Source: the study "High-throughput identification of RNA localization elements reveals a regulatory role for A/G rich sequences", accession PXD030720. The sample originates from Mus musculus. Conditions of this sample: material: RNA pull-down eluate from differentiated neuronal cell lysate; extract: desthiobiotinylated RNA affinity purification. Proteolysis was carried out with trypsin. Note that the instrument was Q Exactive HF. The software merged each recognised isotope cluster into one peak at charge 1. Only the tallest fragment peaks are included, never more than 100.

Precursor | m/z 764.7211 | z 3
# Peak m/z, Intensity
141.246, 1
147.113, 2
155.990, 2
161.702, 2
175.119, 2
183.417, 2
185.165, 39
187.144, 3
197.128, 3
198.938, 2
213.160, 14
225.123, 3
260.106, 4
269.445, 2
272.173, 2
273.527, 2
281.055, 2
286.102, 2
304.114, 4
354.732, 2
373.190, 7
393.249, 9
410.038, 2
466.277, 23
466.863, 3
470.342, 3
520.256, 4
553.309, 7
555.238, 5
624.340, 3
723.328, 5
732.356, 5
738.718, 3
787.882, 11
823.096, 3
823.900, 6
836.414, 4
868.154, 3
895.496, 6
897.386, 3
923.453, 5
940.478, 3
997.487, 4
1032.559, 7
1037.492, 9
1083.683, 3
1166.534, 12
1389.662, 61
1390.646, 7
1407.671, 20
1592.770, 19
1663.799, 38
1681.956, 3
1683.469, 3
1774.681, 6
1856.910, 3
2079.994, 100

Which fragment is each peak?
y1 +R: 175.119
y2 +P: 272.173
y4 +PP: 466.277
y5 +S: 553.309
y6 +A: 624.340
y9 +GTL: 895.496
y10 +H: 1032.559
y15: 1592.770
y16 +A: 1663.799
y20: 2079.994
b2 +LV: 213.160
y15-H2O++: 787.882
y16-NH3++: 823.900
a2: 185.165
int. SDT-H2O: 286.102
int. SDT: 304.114

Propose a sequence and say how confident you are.
1) LVSDTLAEESSQHGTLASPPPR, 0.99